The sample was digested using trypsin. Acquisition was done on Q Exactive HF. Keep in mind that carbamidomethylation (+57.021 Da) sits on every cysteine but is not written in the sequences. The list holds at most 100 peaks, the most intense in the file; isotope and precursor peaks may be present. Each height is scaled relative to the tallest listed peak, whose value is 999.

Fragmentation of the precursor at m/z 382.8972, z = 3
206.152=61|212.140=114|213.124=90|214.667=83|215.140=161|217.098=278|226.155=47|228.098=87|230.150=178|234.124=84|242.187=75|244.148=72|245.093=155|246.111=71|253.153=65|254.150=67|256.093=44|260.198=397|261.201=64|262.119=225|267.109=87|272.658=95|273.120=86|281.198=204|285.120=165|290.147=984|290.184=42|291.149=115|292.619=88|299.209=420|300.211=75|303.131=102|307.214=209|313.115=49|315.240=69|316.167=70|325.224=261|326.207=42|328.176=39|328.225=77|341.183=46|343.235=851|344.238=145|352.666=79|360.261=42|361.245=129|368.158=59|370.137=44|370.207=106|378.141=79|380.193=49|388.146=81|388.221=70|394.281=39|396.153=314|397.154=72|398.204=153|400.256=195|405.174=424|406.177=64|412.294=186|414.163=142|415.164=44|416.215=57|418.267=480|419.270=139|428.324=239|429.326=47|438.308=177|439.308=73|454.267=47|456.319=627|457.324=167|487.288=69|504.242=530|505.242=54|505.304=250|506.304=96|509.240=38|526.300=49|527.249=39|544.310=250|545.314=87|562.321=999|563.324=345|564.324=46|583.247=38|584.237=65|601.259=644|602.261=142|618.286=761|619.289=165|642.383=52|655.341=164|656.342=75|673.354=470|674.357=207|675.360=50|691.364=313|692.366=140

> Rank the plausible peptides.
KTIIEGSGTLK
How sure: very high
Next best: none found

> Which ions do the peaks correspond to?
260.20 -> y(2), 361.25 -> y(3), 418.27 -> y(4), 505.30 -> y(5), 253.15 -> y(5)(2+), 562.32 -> y(6), 691.36 -> y(7), 230.15 -> b(2), 343.24 -> b(3), 456.32 -> b(4), 642.38 -> b(6), 242.19 -> y(2)-H2O, 400.26 -> y(4)-H2O, 487.29 -> y(5)-H2O, 244.15 -> y(5)-H2O(2+), 544.31 -> y(6)-H2O, 272.66 -> y(6)-H2O(2+), 673.35 -> y(7)-H2O, 212.14 -> b(2)-H2O, 213.12 -> b(2)-NH3, 325.22 -> b(3)-H2O, 326.21 -> b(3)-NH3, 438.31 -> b(4)-H2O, 315.24 -> a(3), 428.32 -> a(4), 215.14 -> internal TI, 228.10 -> internal SGT-H2O, 246.11 -> internal SGT, 303.13 -> internal GSGT, 328.23 -> internal TII, 261.20 -> y(2) isotope, 344.24 -> b(3) isotope, 419.27 -> y(4) isotope, 429.33 -> a(4) isotope, 439.31 -> b(4)-H2O isotope, 457.32 -> b(4) isotope, 506.30 -> y(5) isotope, 545.31 -> y(6)-H2O isotope, 563.32 -> y(6) isotope, 564.32 -> y(6) 2nd isotope, 674.36 -> y(7)-H2O isotope, 675.36 -> y(7)-H2O 2nd isotope, 692.37 -> y(7) isotope

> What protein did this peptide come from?
Apolipophorin (Q68YP1), residues 204 to 214; number of other genes with the same peptide: 1.

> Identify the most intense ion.
Assignment for m/z 562.321: y(6), i.e. the last 6 residues (GSGTLK), charge 1+.

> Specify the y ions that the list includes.
y2, y3, y4, y5, y6 and y7.